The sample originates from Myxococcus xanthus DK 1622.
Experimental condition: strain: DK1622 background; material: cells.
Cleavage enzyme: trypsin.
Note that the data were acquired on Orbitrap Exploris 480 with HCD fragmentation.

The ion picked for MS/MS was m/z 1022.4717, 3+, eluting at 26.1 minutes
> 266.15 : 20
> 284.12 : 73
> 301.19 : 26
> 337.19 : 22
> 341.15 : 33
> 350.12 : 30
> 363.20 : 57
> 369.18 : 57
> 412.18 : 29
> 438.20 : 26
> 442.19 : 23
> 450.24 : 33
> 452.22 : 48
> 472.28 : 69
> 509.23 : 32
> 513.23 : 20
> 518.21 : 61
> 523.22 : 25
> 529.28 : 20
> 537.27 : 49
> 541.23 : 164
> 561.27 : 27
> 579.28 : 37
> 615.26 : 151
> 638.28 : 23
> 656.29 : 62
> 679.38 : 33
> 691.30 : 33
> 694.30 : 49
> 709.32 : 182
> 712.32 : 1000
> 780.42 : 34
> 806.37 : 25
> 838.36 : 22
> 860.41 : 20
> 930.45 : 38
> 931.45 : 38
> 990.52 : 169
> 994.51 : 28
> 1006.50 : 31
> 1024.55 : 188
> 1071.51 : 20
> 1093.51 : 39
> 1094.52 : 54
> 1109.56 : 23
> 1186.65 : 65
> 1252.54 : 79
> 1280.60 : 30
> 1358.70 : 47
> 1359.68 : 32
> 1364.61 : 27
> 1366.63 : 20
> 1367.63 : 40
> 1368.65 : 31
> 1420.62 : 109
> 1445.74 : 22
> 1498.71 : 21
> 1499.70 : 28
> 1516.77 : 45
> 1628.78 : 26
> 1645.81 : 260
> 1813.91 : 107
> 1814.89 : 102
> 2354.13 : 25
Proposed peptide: (pyro)-QVTGPADKPLPVGDSAEPAPADGAEPPPASED
Confidence: 90%
Modifications: cyclisation to pyroglutamate on the N-terminus
Theoretical neutral mass: 3064.4149 Da
Share of listed intensity explained: 68%
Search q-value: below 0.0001
Species: Myxococcus xanthus
Neutral mass: 3064.393 Da
Residues the ladder does not order: Q1-G4, P5-A6, D7-L10, P11-V12, G13-D14, P18-A19, P20-E25, P28-A29, S30-D32
Fragment assignments: 350.12: y3 | 518.21: y5 | 615.26: y6 | 712.32: y7 | 1252.54: y13 | 1420.62: y15 | 369.18: b4 | 537.27: b6 | 990.52: b10 | 1186.65: b12 | 1358.70: b14 | 1445.74: b15 | 1516.77: b16 | 1645.81: b17 | 1813.91: b19 | 2354.13: b25 | 694.30: y7-18 | 1368.65: y29-18(2+) | 860.41: b9-17 | 1628.78: b17-17 | 266.15: internal-PAP | 284.12: internal-PAD | 337.19: internal-PAPA | 341.15: internal-GPAD | 363.20: internal-PPPA | 412.18: internal-PADGA | 450.24: internal-PPPAS | 452.22: internal-PAPAD | 509.23: internal-PAPADG | 541.23: internal-PADGAE | 579.28: internal-PPPASE